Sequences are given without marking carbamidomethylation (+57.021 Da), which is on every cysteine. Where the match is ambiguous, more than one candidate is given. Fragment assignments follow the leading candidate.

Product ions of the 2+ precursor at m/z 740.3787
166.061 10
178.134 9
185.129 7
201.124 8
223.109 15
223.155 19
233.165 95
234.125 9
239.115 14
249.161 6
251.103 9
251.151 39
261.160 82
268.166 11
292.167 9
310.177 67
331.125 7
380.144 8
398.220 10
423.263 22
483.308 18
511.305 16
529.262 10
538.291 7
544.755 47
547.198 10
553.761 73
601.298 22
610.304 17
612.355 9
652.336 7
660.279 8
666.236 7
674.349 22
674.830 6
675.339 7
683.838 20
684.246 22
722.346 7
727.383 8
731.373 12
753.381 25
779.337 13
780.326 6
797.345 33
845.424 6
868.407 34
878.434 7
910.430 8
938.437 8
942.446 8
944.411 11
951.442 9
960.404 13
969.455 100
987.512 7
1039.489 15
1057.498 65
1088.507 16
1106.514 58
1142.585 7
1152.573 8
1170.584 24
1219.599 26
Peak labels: 223.155 = LH-CO internal | 233.165 = a2+ | 239.115 = HT internal | 251.151 = LH internal | 261.160 = b2+ | 292.167 = y2-H2O+ | 310.177 = y2+ | 331.125 = DTN internal | 398.220 = FLH internal | 423.263 = y3+ | 483.308 = a4+ | 511.305 = b4+ | 538.291 = y4+ | 544.755 = y9-H2O++ | 553.761 = y9++ | 601.298 = y10-H2O++ | 610.304 = y10++ | 612.355 = b5+ | 652.336 = y5+ | 674.830 = y11-H2O++ | 683.838 = y11++ | 727.383 = b6+ | 731.373 = prec-H2O++ | 753.381 = y6+ | 868.407 = y7+ | 951.442 = y8-H2O+ | 969.455 = y8+ | 1039.489 = b9-H2O+ | 1057.498 = b9+ | 1088.507 = y9-H2O+ | 1106.514 = y9+ | 1142.585 = a10+ | 1152.573 = b10-H2O+ | 1170.584 = b10+ | 1219.599 = y10+
Candidate sequences:
1. IFLHTDTNDLYK: 99%
Theoretical neutral mass: 1478.7405 Da
Error: +1.6 ppm
Matched intensity: 77%
Bond coverage: 10 of 11
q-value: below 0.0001
From protein: CRAL-TRIO domain-containing protein (A0A8R2AJ51)
Organism: Bombyx mori
Residues the ladder does not order: Y11-K12

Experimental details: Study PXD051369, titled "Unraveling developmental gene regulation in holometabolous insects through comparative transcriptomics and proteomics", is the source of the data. Sample: Bombyx mori. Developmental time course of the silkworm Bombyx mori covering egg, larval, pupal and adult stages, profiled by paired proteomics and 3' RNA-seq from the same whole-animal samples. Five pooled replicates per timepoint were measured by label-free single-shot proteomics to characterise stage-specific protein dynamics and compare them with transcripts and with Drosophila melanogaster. The enzyme used for digestion was trypsin. The peptide ions were fragmented by HCD; the mass spectrometer was Orbitrap Exploris 480.